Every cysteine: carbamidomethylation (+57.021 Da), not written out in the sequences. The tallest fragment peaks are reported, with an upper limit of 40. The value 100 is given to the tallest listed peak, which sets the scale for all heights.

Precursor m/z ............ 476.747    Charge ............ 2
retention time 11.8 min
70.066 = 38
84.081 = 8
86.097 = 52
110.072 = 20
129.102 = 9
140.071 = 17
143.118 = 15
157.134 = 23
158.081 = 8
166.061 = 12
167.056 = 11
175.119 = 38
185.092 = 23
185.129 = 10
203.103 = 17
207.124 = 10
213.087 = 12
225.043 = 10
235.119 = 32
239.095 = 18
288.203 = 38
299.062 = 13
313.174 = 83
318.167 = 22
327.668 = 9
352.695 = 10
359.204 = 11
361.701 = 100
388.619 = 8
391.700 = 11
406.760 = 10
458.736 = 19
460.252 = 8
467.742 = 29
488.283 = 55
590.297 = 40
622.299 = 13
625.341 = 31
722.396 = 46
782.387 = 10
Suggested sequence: ETPHAEIR
Match probability: 0.99
Close rivals: n/a
Molecular formula: C40H65N13O14
Bond coverage: 5 of 7
Protein match: Acyl-CoA synthetase (Long-chain-fatty-acid--CoA ligase) (FRAAL3400, Q0RKB4)
Residues: 339-346
Protein's organism: Frankia alni
Ions assigned:
  361.701 y_6++
  313.174 y_5++
  488.283 y_4
  86.097 immonium L/I
  722.396 y_6
  175.119 y_1
  288.203 y_2
  70.066 immonium P
  235.119 internal PH
  625.341 y_5
  467.742 parent-H2O++
  110.072 immonium H
  203.103 a_2
  213.087 b_2-H2O
  207.124 internal PH-CO
  352.695 y_6-H2O++

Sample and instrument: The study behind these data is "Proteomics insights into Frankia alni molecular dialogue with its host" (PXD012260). Sample: Frankia alni ACN14a. Sample details: strain: ACN14a. Protein digestion was performed with trypsin. Spectrometer: Q Exactive.